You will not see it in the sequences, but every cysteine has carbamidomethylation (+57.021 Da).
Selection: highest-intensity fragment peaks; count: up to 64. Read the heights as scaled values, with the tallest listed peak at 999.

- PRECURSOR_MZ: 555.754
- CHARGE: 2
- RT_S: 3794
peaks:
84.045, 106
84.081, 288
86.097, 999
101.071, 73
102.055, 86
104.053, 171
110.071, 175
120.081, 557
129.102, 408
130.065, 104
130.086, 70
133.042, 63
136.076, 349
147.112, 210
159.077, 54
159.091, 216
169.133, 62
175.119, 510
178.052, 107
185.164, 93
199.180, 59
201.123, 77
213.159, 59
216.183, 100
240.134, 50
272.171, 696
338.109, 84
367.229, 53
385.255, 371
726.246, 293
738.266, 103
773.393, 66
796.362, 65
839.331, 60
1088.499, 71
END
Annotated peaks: 175.119 = y1 +R; 272.171 = y2 +P; 385.255 = y3 +I; 773.393 = y6 +LCD; 338.109 = b2 +WE(+21.98); 726.246 = b5 +LCD; 839.331 = b6 +I; 86.097 = imm(L/I); 133.042 = imm(C(cam)); 159.091 = imm(W)
Putative peptide: WELCDIPR and a sodium ion in place of a proton (+21.982 Da), position not fixed by the fragments (probable)
Protein match: Plasminogen (PLG, P00747)
Residues: 254-261
Species: Homo sapiens
Precursor neutral mass: 1109.493 Da

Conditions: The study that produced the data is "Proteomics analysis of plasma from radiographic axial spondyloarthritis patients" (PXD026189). The sample originates from Homo sapiens. Plasma proteomics of biologic-naive axial spondyloarthritis patients before and during treatment with the TNF inhibitor adalimumab, sampled at baseline, day 3-5, week 2 and week 14. Patients were classified as responders or non-responders by ASAS20 at week 14 to find markers of treatment effect and response. Recorded for this sample: material: depleted plasma; treatment: adalimumab; clinical group: axial spondyloarthritis, responder. Proteolytic enzyme: trypsin. MS/MS acquired on Q Exactive HF.